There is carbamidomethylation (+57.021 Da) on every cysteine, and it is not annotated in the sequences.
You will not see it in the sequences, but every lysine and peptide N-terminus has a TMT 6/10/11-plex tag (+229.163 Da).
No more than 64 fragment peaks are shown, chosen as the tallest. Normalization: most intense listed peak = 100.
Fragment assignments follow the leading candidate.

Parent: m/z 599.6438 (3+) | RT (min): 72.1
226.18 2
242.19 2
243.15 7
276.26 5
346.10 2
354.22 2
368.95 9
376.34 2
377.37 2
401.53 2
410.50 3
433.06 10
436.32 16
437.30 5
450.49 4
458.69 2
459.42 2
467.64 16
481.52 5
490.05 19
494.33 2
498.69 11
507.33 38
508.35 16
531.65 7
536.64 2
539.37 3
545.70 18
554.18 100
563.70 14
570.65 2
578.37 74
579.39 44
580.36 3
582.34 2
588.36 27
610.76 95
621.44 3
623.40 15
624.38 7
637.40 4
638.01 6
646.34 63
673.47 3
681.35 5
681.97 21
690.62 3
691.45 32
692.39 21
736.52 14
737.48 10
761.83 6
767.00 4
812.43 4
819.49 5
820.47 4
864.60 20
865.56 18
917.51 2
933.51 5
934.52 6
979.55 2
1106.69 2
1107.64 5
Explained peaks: 276.26 = y2 +TR; 436.32 = y3 +C; 507.33 = y4 +A; 578.37 = y5 +A; 691.45 = y6 +L; 819.49 = y7 +Q; 410.50 = y7^2; 933.51 = y8 +N; 467.64 = y8^2; 494.33 = b2 +TY; 623.40 = b3 +E; 736.52 = b4 +L; 368.95 = b4^2; 864.60 = b5 +Q; 433.06 = b5^2; 490.05 = b6^2 +N; 1106.69 = b7 +Q; 554.18 = b7^2; 610.76 = b8^2 +L; 646.34 = b9^2 +A; 437.30 = y3+i; 508.35 = y4+i; 624.38 = b3+i
Assignment: TYELQNQLAACTR
Estimated probability: 0.99
Mods: only the fixed ones | Chemical formula: C73[13C]4H126N21[15N]O25S | Calculated monoisotopic mass: 1795.9090 Da | Precursor error: +0.3 ppm | Share of listed intensity explained: 66% | Cleavages seen: 10 of 12 | From protein: Fibronectin type III and SPRY domain-containing protein 1 (FSD1, Q9BTV5) | Order taken from the database: T1-Y2, T12-R13

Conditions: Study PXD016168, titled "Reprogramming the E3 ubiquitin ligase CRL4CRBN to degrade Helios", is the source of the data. Organism(s): Homo sapiens. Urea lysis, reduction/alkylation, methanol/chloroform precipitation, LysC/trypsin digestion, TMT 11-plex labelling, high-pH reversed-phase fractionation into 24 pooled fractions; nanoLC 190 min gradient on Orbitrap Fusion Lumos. Sample conditions: run type: fraction series; strain: Jurkat; material: cells; health: T-cell acute lymphoblastic leukemia cell line; time: 4 hours; tmt channels: vehicle (DMSO) x3, ALV1 1 µM, ALV2 1 µM; fraction: 12. Enzyme: trypsin. Note that the data were acquired on Orbitrap Fusion Lumos with CID fragmentation. The fragment scans are low resolution (about ±0.5 m/z).